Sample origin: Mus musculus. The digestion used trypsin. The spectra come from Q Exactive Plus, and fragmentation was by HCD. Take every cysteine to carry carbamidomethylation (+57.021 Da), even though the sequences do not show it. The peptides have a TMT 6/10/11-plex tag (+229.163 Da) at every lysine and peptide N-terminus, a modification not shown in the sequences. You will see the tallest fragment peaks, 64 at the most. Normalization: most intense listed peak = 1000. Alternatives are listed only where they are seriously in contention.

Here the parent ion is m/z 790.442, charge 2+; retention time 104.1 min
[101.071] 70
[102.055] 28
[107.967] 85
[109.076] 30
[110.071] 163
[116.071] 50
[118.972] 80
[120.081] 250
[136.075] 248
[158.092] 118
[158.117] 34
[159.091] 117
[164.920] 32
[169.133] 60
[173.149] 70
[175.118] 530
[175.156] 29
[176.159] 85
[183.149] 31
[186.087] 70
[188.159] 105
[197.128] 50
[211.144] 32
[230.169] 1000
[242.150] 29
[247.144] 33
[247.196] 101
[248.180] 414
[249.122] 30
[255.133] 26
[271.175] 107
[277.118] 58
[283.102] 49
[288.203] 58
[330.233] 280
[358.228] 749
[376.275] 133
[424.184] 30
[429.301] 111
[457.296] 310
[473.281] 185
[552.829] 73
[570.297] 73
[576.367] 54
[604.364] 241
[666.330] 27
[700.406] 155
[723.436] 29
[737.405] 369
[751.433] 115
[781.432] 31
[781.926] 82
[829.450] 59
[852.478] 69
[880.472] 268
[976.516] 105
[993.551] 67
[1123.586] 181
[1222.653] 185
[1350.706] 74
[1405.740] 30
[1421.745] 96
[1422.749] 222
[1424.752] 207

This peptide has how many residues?
11 amino acid residues.

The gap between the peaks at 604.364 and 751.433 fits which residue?
With a residue mass of 147.068, phenylalanine (F) matches the gap of 147.069.

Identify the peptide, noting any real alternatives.
QVFFELNGQLR [high]

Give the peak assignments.
101.071: Imm-Q
102.055: Imm-E
120.081: Imm-F
158.092: y1-NH3
175.118: y1
186.087: int. GQ
230.169: whole tag
242.150: int. QL
247.144: int. VF
249.122: int. FE-CO
271.175: y2-NH3
277.118: int. FE
288.203: y2
330.233: a1
358.228: b1
424.184: int. FFE
429.301: a2
457.296: b2
473.281: y4
570.297: y5-NH3
576.367: a3
604.364: b3
700.406: y6
723.436: a4
751.433: b4
781.432: p-H2O^2
781.926: p-NH3^2
829.450: y7
852.478: a5
880.472: b5
976.516: y8
993.551: b6
1123.586: y9
1222.653: y10

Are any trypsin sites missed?
No site was missed.